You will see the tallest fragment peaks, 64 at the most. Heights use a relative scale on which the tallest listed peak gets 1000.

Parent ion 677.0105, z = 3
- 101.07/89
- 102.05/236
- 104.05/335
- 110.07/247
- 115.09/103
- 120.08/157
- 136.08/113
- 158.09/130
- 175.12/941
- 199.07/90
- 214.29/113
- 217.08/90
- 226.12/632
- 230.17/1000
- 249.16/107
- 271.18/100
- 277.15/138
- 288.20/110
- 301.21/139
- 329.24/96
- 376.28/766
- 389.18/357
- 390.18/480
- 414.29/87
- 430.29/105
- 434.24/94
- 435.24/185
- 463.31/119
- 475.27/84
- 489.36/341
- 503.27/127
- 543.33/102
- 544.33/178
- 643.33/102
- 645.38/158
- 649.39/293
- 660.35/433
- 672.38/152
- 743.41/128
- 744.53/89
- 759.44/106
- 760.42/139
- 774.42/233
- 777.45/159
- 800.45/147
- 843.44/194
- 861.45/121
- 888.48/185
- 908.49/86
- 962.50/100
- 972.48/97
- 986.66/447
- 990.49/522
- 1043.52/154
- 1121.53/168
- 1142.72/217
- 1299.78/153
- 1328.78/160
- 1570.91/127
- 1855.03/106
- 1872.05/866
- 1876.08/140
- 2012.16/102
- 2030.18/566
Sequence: (tmt)-TVNTESEMMQC(cam)LK(tmt), probability 0.98
Elemental formula: C78[13C]8H147N19[15N]2O28S3
Calculated monoisotopic mass: 2028.0096 Da
Mass error: +0.1 ppm
Matched intensity: 37%
Bonds covered: 11 of 12
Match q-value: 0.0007
Protein match: Kinesin-like protein KIF21A (KIF21A, Q7Z4S6)
Stretches of unproven order: T1-V2
Marked peaks: 101.07 (immonium Q) | 102.05 (immonium E) | 104.05 (immonium M) | 230.17 (whole tag) | 376.28 (y1) | 430.29 (b2) | 489.36 (y2) | 544.33 (b3) | 645.38 (b4) | 649.39 (y3) | 759.44 (y4-H2O) | 760.42 (y4-NH3) | 774.42 (b5) | 777.45 (y4) | 843.44 (b6-H2O) | 861.45 (b6) | 908.49 (y5) | 962.50 (a7) | 972.48 (b7-H2O) | 990.49 (b7) | 1121.53 (b8)

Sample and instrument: The sample was obtained from Homo sapiens. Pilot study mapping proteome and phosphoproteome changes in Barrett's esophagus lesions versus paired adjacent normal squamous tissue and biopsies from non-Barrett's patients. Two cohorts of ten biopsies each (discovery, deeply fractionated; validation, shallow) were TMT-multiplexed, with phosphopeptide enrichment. Conditions of this sample: material: esophageal biopsy; multiplexed: Barrett's esophagus, paired adjacent normal and non-Barrett's control biopsies. Protease: trypsin. For these measurements the instrument was Q Exactive HF-X. These are deconvoluted peaks, so an ion of higher charge, the precursor included, can appear at its 1+ m/z.